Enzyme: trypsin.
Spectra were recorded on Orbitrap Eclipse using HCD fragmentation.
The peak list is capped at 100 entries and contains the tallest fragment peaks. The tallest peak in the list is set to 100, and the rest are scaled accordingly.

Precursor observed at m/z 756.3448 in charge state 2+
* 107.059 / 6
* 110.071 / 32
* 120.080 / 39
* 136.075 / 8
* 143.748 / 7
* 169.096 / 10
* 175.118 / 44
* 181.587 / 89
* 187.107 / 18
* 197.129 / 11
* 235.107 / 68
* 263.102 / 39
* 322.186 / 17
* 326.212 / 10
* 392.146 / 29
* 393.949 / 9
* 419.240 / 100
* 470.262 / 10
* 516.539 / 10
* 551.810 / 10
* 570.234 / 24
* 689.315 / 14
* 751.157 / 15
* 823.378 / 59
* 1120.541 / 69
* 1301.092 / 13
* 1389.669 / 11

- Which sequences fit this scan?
  DFEPSLGPVC[Trioxidation]PFR (high)

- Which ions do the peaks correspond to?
  120.080: imm F; 175.118: y1; 197.129: int PV; 235.107: a2; 263.102: b2; 322.186: y2; 392.146: b3; 419.240: y3; 570.234: y4; 689.315: b6; 823.378: y7; 1120.541: y10